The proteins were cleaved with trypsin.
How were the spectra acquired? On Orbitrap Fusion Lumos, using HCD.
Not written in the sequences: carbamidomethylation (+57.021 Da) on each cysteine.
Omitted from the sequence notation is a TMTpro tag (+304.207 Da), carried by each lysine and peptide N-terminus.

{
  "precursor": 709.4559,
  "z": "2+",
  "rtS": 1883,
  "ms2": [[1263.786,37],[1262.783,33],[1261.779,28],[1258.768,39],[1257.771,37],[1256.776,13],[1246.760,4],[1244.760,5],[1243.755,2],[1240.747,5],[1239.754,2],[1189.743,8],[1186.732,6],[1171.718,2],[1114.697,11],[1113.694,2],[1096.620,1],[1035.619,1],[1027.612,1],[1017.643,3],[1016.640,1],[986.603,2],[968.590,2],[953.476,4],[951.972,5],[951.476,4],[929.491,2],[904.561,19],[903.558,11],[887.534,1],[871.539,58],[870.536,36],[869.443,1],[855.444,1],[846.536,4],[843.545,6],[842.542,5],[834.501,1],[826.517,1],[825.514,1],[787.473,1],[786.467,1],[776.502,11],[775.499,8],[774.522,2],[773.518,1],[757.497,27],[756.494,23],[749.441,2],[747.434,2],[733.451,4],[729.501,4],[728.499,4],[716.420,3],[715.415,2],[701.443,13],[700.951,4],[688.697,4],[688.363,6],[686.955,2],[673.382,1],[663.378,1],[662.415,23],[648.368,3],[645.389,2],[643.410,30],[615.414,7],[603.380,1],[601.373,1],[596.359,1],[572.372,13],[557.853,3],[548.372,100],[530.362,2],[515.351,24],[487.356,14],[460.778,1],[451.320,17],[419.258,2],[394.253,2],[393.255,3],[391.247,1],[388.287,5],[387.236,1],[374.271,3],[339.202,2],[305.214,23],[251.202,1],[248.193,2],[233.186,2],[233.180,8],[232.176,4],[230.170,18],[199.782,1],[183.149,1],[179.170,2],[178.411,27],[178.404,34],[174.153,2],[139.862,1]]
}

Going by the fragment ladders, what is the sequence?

Converting the precursor at m/z 709.4559 (2+) to neutral mass gives 1416.897 Da.

y ions, from the C-terminus, starting at water plus a proton (19.018):
y1 451.320: +432.302 = K(+304.21)
y2 548.372: +97.052 = P
y3 662.415: +114.043 = N
y4 775.499: +113.084 = L/I
y5 846.536: +71.037 = A
y6 903.558: +57.022 = G
y7 1016.640: +113.082 = L/I
Delta (MH+ - last y): 401.26 = P with the terminal +304.21

The b ladder begins at 1.007 (a proton) and is read from the N-terminus:
b2 515.351: +514.344 = possibly L/I + P, after taking off the terminal +304.21
b3 572.372: +57.021 = G
b4 643.410: +71.038 = A
b5 756.494: +113.084 = L/I
b6 870.536: +114.042 = N
Last b ion to MH+ minus water: 529.36 = possibly K(+304.21) + P

With a calculated mass of 1416.895 Da, PIGALNPK is the matched peptide. Caveat: nothing in these steps tells L from I.

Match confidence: 0.99
Identified fragments: 548.37 -> y2 | 870.54 -> b6 | 643.41 -> b4 | 515.35 -> b2 | 662.42 -> y3 | 756.49 -> b5 | 305.21 -> tag ion | 451.32 -> y1 | 487.36 -> a2 | 572.37 -> b3 | 903.56 -> y6 | 775.50 -> y4 | 615.41 -> a4 | 842.54 -> a6 | 846.54 -> y5 | 728.50 -> a5 | 374.27 -> a1 | 645.39 -> y3-NH3 | 530.36 -> y2-H2O | 1016.64 -> y7